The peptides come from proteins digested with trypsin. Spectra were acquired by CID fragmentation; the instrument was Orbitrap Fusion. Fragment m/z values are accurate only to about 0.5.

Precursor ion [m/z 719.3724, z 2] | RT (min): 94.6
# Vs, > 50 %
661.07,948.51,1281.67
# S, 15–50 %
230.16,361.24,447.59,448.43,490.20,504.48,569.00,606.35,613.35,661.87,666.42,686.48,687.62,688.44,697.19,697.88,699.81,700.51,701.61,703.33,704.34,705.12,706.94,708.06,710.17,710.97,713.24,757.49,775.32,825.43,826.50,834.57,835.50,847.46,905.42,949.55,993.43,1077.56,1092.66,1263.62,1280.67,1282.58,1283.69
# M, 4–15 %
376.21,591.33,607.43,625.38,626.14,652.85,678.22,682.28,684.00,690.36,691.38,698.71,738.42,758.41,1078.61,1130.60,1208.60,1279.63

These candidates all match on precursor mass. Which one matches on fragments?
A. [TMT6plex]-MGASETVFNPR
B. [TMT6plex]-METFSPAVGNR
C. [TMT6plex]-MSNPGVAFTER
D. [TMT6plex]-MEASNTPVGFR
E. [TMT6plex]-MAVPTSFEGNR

B
Series b and y, matched ions: 6 for A, 13 for B, 4 for C, 5 for D and 4 for E.

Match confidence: high
Annotation:
| m/z | ion |
|---|---|
| 361.24 | b1 |
| 490.20 | b2 |
| 591.33 | b3 |
| 613.35 | y6 |
| 700.51 | y7 |
| 710.17 | prec-H2O++ |
| 738.42 | b4 |
| 825.43 | b5 |
| 826.50 | b5 13C |
| 847.46 | y8 |
| 948.51 | y9 |
| 949.55 | y9 13C |
| 993.43 | b7 |
| 1077.56 | y10 |
| 1078.61 | y10 13C |
| 1092.66 | b8 |
| 1263.62 | b10 |